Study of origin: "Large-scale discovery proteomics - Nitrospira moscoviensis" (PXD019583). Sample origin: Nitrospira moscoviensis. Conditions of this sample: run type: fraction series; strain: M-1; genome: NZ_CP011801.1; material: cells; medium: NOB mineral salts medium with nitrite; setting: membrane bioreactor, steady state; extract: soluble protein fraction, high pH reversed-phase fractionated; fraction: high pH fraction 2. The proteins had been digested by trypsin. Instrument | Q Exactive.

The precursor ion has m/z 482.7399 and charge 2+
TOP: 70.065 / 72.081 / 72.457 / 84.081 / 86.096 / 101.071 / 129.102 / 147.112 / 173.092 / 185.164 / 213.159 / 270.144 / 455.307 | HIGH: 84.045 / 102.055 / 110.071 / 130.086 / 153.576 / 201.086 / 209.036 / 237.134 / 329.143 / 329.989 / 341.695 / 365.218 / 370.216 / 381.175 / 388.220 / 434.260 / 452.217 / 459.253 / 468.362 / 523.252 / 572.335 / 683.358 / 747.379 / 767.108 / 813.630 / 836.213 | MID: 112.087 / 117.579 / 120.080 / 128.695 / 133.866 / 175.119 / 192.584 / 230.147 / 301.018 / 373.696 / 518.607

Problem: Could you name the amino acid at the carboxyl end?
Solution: Lysine (K).

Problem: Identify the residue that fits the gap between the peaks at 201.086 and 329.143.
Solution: Observed difference: 128.057. Matching residue: glutamine (Q). Residue mass: 128.059.

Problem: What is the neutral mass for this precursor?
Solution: Result 963.465 Da; calc: (m/z − 1.00728) × 2.

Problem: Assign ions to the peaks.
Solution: 147.112 y1 +K, 381.175 y3 +SM[+15.9949], 452.217 y4 +A, 523.252 y5 +A, 201.086 b2 +AE, 329.143 b3 +Q, 129.102 y1-H2O, 130.086 y1-NH3, 230.147 y2-CH4SO, 388.220 y4-CH4SO, 459.253 y5-CH4SO, 572.335 y6-CH4SO, 373.696 y7-H2O 2+, 173.092 a2, 84.045 imm E-H2O, 84.081 imm K-NH3, 86.096 imm L/I, 101.071 imm Q, 102.055 imm E

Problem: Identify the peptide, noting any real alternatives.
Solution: AEQLAASM[+15.9949]K
Probability: 99%

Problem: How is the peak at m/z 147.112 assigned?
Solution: mz=147.112; ion=y1; description=the last residue (K), charge 1+

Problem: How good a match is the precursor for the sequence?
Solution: With a calculated m/z of 482.7420, the error comes to -4.4 ppm.